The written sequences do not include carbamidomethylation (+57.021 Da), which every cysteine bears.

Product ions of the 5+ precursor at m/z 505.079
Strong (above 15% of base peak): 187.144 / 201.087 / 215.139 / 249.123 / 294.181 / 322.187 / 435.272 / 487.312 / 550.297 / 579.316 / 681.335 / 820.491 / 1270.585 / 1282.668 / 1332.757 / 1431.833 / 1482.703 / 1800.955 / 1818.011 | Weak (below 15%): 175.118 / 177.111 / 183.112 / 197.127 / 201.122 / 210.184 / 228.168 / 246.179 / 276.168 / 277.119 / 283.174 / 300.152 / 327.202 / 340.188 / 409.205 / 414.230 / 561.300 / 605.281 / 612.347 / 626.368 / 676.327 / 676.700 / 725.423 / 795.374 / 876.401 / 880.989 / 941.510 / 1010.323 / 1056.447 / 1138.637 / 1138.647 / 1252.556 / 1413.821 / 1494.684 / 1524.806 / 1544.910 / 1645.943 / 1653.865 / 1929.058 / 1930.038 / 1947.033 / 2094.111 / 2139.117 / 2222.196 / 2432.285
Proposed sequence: AEVKFEGDTLVNRIELKGIDFK (prob. 0.99)
Modified residues: none | Chemical formula: C114H185N29O35 | Monoisotopic mass: 2520.3588 Da | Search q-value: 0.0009 | Species: Aequorea victoria | Order taken from the database: A1-E2, N12-E15, L16-K17, G18-I19, F21-K22
Ions assigned:
int. TL-CO	187.144
int. TL-H2O	197.127
b2	201.087
int. TL	215.139
int. VK	228.168
int. FE-CO	249.123
y2-H2O	276.168
int. FE	277.119
y2	294.181
b3	300.152
int. LVN	327.202
y3	409.205
int. KGID	414.230
y5-H2O	561.300
y5	579.316
y7	820.491
b8	876.401
y15²⁺	880.989
y11	1332.757
y12-H2O	1413.821
y12	1431.833
y13	1544.910
y14	1645.943
y16-NH3	1800.955
y16	1818.011
y17-H2O	1929.058
y17-NH3	1930.038
y17	1947.033
y18	2094.111
y19	2222.196
y21-H2O	2432.285

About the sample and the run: Material from Homo sapiens was analysed. The protease here was trypsin. Fragmentation by HCD; spectra measured on Q Exactive.